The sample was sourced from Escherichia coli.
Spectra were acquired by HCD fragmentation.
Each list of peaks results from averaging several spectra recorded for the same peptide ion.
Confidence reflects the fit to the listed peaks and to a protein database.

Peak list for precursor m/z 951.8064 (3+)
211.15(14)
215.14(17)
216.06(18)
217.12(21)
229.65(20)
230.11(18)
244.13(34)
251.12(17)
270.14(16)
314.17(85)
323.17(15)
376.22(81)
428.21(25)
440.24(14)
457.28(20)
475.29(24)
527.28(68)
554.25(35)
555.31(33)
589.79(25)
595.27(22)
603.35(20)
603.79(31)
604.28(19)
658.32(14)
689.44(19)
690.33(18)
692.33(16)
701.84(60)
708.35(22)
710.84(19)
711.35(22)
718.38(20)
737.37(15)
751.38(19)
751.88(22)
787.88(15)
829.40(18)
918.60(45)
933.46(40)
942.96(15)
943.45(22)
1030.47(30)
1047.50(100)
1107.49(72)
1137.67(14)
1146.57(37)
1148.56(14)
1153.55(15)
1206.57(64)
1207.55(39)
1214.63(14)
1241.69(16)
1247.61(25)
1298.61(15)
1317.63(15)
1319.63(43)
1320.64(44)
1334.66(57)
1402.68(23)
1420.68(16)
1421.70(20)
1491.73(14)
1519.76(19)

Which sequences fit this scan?
MFEQRVNSDVLTVSTVNSQDQVTQK - near certain

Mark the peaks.
376.22 = y3, 475.29 = y4, 603.35 = y5, 718.38 = y6, 933.46 = y8, 1047.50 = y9, 1146.57 = y10, 1247.61 = y11, 1334.66 = y12, 692.33 = b5, 1107.49 = b9, 554.25 = b9^2+, 1206.57 = b10, 603.79 = b10^2+, 1319.63 = b11, 1420.68 = b12, 710.84 = b12^2+, 1519.76 = b13, 457.28 = y4-H2O, 829.40 = y7-NH3, 1030.47 = y9-NH3, 1317.63 = y12-NH3, 708.35 = y13-H2O^2+, 1214.63 = y22-H2O^2+, 595.27 = b10-NH3^2+, 1402.68 = b12-H2O, 701.84 = b12-H2O^2+, 751.38 = b13-H2O^2+, 751.88 = b13-NH3^2+, 251.12 = a2, 215.14 = internal LT, 230.11 = internal TQ, 604.28 = b10^2+ isotope, 711.35 = b12^2+ isotope, 1320.64 = b11 isotope, 1421.70 = b12 isotope

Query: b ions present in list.
b5, b9, b10, b11, b12 and b13.

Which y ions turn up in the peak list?
y3, y4, y5, y6, y8, y9, y10, y11 and y12.

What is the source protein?
DNA-binding protein Fis (fis, P0A6R3), residues 1 to 25.